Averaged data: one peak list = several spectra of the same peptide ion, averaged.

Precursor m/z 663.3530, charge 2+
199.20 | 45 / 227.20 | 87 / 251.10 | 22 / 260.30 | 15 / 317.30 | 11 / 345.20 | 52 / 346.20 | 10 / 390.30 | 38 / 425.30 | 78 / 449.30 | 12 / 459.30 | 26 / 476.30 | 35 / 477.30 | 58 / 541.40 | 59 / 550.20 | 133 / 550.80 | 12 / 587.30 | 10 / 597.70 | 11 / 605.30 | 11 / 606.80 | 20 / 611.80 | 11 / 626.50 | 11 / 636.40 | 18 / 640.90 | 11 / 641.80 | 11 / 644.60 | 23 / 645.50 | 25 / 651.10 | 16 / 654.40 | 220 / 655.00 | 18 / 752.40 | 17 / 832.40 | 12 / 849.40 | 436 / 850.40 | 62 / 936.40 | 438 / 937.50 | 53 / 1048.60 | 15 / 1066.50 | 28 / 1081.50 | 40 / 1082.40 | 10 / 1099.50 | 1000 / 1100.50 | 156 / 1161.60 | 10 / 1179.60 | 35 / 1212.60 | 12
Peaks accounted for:
ion	m/z
y4	476.30
y7	849.40
y7²⁺	425.30
y8	936.40
y9	1099.50
y9²⁺	550.20
b2	227.20
b3	390.30
b4	477.30
b7	850.40
b8	937.50
b9	1066.50
b10	1179.60
y9-H2O	1081.50
y9-H2O²⁺	541.40
b10-H2O	1161.60
a2	199.20
precursor-H2O²⁺	654.40
y9-H2O M+1	1082.40
y9 M+1	1100.50
Peptide candidates:
1) LLYSPFESEIK (near certain)
Calculated mass: 1324.6915 Da
Matched intensity: 88%
Source protein: Pyruvate carboxylase (pyr1, Q9UUE1)
Species: Schizosaccharomyces pombe
Stretches of unproven order: P5-E7

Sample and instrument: The biological source of the sample is Schizosaccharomyces pombe. Peptide fragmentation: CID. Fragment m/z values are accurate only to about 0.5.